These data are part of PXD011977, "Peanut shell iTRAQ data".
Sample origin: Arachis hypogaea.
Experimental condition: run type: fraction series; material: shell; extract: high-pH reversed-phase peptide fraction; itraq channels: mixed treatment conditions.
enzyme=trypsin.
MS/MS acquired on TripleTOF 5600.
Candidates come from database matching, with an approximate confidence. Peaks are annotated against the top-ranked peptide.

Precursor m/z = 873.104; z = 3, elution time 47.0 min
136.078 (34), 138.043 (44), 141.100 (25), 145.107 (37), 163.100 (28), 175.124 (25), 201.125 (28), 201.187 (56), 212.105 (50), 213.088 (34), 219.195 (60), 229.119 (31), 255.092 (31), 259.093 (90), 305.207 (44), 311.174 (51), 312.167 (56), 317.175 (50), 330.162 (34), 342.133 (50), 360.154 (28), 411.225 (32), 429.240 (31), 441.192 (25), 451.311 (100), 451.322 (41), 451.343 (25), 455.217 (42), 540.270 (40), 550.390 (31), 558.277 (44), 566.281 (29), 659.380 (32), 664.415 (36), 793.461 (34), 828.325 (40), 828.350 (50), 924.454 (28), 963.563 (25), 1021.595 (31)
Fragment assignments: 451.322: y1 +K(itraq8) | 550.390: y2 +V | 793.461: y4 +EN | 963.563: y6 +GL | 330.162: b3 +ETV | 429.240: b4 +V | 558.277: b5 +E | 213.088: b2-18 | 411.225: b4-18 | 540.270: b5-18
Suggested sequence: ETVVEVPNVSWEDIGGLENVK(itraq8)
Probability correct: 90%
Calculated mass: 2616.3590 Da
Explained intensity: 22%
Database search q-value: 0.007
Neutral mass: 2616.290 Da